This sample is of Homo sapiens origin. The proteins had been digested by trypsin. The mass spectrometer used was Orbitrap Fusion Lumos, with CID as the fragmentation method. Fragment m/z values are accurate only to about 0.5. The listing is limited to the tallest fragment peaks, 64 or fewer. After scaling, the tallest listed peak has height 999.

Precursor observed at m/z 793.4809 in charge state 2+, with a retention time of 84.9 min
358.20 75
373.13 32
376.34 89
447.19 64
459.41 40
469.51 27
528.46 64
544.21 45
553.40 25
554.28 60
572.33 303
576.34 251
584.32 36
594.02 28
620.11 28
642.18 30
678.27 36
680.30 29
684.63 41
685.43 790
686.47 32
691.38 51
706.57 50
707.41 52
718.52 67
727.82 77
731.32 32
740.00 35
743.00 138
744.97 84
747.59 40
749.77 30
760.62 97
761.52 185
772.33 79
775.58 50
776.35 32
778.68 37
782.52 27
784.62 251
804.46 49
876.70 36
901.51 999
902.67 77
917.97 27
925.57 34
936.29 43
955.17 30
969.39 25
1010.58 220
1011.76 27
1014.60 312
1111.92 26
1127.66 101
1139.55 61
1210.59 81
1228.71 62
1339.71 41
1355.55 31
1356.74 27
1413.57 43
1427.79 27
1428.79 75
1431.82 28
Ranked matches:
  (+229.16)-QTLIPIDEAK(+229.16) (prob. 99%)
Modified residues: a TMT 6/10/11-plex tag on the N-terminus and a TMT 6/10/11-plex tag on K10
Elemental formula: C66[13C]8H126N14[15N]2O21
Intensity explained: 65%
Cleavages seen: 9 of 9
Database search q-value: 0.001
Species: Homo sapiens
Precursor neutral mass: 1584.947 Da
Termini: one end was not made by the enzyme
Peak assignments: 376.34 [y1], 447.19 [y2], 576.34 [y3], 691.38 [y4], 804.46 [y5], 901.51 [y6], 1014.60 [y7], 1127.66 [y8], 1228.71 [y9], 572.33 [b3], 685.43 [b4], 782.52 [b5], 1010.58 [b7], 1139.55 [b8], 1210.59 [b9], 554.28 [b3-H2O], 784.62 [precursor-H2O²⁺], 686.47 [b4 iso1], 902.67 [y6 iso1], 1011.76 [b7 iso1]